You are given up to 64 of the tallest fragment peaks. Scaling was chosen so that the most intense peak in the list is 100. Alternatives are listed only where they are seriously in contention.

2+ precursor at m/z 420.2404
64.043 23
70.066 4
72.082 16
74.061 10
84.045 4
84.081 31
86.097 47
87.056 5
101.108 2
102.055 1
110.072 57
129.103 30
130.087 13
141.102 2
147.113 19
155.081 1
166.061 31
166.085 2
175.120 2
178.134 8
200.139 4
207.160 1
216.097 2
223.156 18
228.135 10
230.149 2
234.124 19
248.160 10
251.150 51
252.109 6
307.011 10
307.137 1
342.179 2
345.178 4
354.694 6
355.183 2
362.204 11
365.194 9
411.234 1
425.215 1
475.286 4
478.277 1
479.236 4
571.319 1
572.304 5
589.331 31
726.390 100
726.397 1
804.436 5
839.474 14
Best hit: LHNLNTK
Reliability: 99%
PTMs: none
Elemental formula: C36H62N12O11
Monoisotopic mass: 838.4661 Da
Error: +0.2 ppm
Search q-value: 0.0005
Observed mass: 838.466 Da
Order taken from the database: none
Peaks accounted for: 74.061 (Imm-T), 84.081 (Imm-K-NH3), 86.097 (Imm-L/I), 87.056 (Imm-N), 101.108 (Imm-K), 110.072 (Imm-H), 129.103 (y1-H2O), 130.087 (y1-NH3), 147.113 (y1), 200.139 (int. NL-CO), 216.097 (int. NT), 223.156 (a2), 228.135 (int. NL), 230.149 (y2-H2O), 248.160 (y2), 251.150 (b2), 252.109 (int. HN), 342.179 (int. NLN), 345.178 (y3-NH3), 354.694 (y6-H2O 2+), 355.183 (y6-NH3 2+), 362.204 (y3), 365.194 (b3), 411.234 (precursor-H2O 2+), 475.286 (y4), 478.277 (b4), 479.236 (int. HNLN), 571.319 (y5-H2O), 572.304 (y5-NH3), 589.331 (y5), 726.390 (y6), 839.474 (precursor)

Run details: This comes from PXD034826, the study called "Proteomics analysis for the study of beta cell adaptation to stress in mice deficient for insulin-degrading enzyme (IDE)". Sample origin: Mus musculus. Conditions of this sample: strain: NOD; material: pancreatic islets. The sample was digested using trypsin. Mass spectrometer used: timsTOF. Fragment m/z values are singly charged equivalents where a charge could be assigned, and as recorded otherwise.